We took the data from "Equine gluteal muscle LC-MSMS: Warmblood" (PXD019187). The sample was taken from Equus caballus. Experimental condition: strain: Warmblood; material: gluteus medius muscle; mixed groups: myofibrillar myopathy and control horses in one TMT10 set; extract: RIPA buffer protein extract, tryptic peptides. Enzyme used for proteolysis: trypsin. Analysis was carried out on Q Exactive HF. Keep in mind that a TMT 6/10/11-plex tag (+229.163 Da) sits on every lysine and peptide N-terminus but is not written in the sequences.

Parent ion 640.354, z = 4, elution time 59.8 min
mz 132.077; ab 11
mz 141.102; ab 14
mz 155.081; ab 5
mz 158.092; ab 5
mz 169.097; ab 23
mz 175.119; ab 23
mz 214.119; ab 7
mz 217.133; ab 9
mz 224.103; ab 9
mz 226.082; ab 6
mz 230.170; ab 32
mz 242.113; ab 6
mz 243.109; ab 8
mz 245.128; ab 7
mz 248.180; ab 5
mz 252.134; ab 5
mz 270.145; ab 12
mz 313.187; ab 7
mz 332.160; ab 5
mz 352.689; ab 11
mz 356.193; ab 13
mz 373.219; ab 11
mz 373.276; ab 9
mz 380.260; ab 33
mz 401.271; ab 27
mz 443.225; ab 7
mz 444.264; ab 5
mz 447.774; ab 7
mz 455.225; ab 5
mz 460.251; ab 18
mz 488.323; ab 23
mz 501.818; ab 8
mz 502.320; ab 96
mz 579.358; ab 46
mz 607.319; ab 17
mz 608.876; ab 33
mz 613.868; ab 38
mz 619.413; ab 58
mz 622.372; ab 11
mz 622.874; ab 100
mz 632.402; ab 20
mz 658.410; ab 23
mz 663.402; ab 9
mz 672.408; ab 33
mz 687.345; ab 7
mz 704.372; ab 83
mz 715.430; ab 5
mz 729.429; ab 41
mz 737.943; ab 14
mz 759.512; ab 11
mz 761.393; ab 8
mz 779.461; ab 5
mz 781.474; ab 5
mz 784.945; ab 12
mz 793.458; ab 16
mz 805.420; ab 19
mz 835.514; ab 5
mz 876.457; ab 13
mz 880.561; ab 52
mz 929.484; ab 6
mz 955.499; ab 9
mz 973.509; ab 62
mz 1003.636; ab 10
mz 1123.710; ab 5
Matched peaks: [(141.102, "internal-PA-CO"), (155.081, "internal-PG"), (158.092, "y1-NH3"), (169.097, "internal-PA"), (175.119, "y1"), (214.119, "internal-VN"), (217.133, "internal-PF-CO"), (224.103, "internal-PGS-H2O"), (230.170, "whole tag"), (242.113, "internal-PGS"), (243.109, "internal-NQ"), (245.128, "internal-PF"), (252.134, "internal-PAT-H2O"), (270.145, "internal-PAT"), (332.160, "internal-PFS"), (352.689, "y6^2"), (356.193, "y3-NH3"), (373.219, "y3"), (380.260, "b3^2"), (443.225, "y4-NH3"), (455.225, "internal-PGSVN"), (460.251, "y4"), (502.320, "b5^2"), (579.358, "b7^2"), (607.319, "y5"), (613.868, "b8-H2O^2"), (622.874, "b8^2"), (663.402, "b9-H2O^2"), (672.408, "b9^2"), (687.345, "y6-NH3"), (704.372, "y6"), (729.429, "b10^2"), (759.512, "b3"), (784.945, "b11-NH3^2"), (793.458, "b11^2"), (805.420, "y7"), (876.457, "y8"), (955.499, "y9-H2O"), (973.509, "y9"), (1003.636, "b5")]
Top hit: TAKPFPGSVNQPATPFSPTR
Assignment confidence: firm, 99%
Monoisotopic mass: 2557.4059 Da
Matched intensity: 71%
Backbone bonds with an ion: 14 of 19
Precursor neutral mass: 2557.387 Da
Order not fixed by the main ion series: T1-K3, P4-F5, P6-G7, P18-T19